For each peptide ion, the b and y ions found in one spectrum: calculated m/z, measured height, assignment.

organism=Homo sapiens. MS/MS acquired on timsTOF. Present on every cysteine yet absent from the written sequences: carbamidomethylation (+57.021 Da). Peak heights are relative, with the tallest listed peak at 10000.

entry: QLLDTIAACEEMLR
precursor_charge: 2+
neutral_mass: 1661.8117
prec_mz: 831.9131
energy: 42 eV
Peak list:
355.23/5259 b3
470.26/5347 b4
548.29/5776 y4
571.31/776 b5
684.39/3103 b6
837.36/3879 y6
908.40/6636 y7
979.43/10000 y8
1092.52/4568 y9
1193.57/6636 y10
1308.59/3706 y11
1421.68/1724 y12

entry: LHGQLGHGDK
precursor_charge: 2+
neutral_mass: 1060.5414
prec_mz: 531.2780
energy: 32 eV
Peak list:
319.16/5850 y3
456.22/3333 y4
513.24/4353 y5
549.31/4626 b5
606.34/612 b6
626.33/748 y6
754.38/6733 y7
811.41/10000 y8
948.46/3333 y9

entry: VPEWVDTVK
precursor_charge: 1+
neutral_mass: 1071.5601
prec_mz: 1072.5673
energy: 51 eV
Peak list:
512.25/6045 b4
561.32/7559 y5
611.32/2325 b5
726.35/7324 b6
747.40/1047 y6
827.39/8486 b7
876.45/6396 y7
926.46/10000 b8

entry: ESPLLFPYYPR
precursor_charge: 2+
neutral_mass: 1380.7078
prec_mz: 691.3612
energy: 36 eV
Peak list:
272.17/2065 y2
427.22/3262 b4
435.24/1414 y3
540.30/1631 b5
598.30/2445 y4
687.37/3369 b6
695.35/10000 y5
842.42/8423 y6
955.50/3369 y7
1068.59/5107 y8
1165.64/2554 y9

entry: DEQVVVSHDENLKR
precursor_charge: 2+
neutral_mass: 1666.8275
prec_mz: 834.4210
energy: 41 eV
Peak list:
373.14/6816 b3
472.20/8486 b4
571.27/8032 b5
670.34/6362 b6
998.50/10000 y8
1097.57/8184 y9

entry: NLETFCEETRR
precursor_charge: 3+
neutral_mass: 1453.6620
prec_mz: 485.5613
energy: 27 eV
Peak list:
175.12/1871 y1
281.16/2241 y4^2
345.68/1798 y5^2
357.18/1798 b3
425.70/1331 y6^2
432.27/1871 y3
499.23/1921 y7^2
549.75/10000 y8^2
561.31/2413 y4
614.27/5542 y9^2
670.82/1749 y10^2
850.38/1379 y6
997.45/616 y7

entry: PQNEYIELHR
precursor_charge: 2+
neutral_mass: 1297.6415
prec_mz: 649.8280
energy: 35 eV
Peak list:
226.12/10000 b2
312.18/3264 y2
340.16/625 b3
425.26/5278 y3
469.20/3333 b4
554.30/5000 y4
632.27/3472 b5
667.39/7915 y5
745.35/4861 b6
830.45/3958 y6
959.49/4861 y7
1073.54/5000 y8
1124.54/2500 b9
1201.60/625 y9

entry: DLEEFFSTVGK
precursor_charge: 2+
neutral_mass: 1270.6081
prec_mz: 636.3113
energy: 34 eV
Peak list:
229.12/2947 b2
303.20/4731 y3
358.16/5020 b3
404.25/4026 y4
487.20/8218 b4
491.28/10000 y5
634.27/1785 b5
638.35/8091 y6
781.34/1743 b6
785.42/6807 y7
868.37/3569 b7
914.46/7803 y8
1043.50/4399 y9